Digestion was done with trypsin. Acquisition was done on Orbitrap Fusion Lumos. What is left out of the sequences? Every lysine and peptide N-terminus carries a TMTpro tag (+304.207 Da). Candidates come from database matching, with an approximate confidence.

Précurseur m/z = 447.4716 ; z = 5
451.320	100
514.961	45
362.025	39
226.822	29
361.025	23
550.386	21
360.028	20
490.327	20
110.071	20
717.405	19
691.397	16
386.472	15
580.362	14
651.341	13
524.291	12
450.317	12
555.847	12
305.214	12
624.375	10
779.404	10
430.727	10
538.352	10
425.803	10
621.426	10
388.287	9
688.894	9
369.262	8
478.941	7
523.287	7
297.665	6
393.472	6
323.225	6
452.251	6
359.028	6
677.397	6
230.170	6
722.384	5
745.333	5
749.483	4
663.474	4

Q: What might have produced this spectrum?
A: KLEMHQ(+0.98)GHLVK - near certain

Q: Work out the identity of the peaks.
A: {"imm H": 110.071, "intact tag": 305.214, "b1++": 369.262, "b2++": 425.803, "y1": 451.320, "b3++": 490.327, "b8+++": 524.291, "y2": 550.386, "b4++": 555.847, "b5++": 624.375, "y3": 663.474, "b6++": 688.894, "b7++": 717.405}

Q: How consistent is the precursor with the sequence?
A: Expected m/z 447.4720; deviation -0.8 ppm.

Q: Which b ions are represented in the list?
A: b1, b2, b3, b4, b5, b6, b7 and b8.

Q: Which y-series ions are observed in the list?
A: y1, y2 and y3.